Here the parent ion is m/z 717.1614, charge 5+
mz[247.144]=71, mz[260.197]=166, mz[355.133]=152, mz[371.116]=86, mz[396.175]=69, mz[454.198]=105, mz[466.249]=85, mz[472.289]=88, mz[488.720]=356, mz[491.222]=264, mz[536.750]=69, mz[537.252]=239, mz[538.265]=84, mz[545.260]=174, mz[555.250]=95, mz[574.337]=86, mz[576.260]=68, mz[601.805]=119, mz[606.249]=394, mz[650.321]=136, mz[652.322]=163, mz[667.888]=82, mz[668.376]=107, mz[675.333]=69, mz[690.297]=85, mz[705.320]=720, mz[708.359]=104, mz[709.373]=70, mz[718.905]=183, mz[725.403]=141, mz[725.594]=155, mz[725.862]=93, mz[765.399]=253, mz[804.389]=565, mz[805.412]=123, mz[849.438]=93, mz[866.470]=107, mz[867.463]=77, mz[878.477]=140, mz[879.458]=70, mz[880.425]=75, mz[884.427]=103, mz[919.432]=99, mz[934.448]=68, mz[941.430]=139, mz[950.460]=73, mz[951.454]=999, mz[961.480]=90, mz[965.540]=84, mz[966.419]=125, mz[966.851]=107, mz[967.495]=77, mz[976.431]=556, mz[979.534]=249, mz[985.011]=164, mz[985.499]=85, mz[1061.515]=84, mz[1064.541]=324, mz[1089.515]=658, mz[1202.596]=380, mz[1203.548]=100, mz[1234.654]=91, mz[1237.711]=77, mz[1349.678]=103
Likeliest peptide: no confident match
Precursor neutral mass: 3580.771 Da

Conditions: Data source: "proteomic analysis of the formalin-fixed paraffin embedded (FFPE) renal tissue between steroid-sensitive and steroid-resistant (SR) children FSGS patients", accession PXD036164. Taxonomy: Homo sapiens. Experimental condition: material: kidney biopsy, formalin-fixed paraffin-embedded; clinical group: focal segmental glomerulosclerosis (children). Peptides were generated by digestion with trypsin. Spectra from Q Exactive HF, fragmentation method HCD.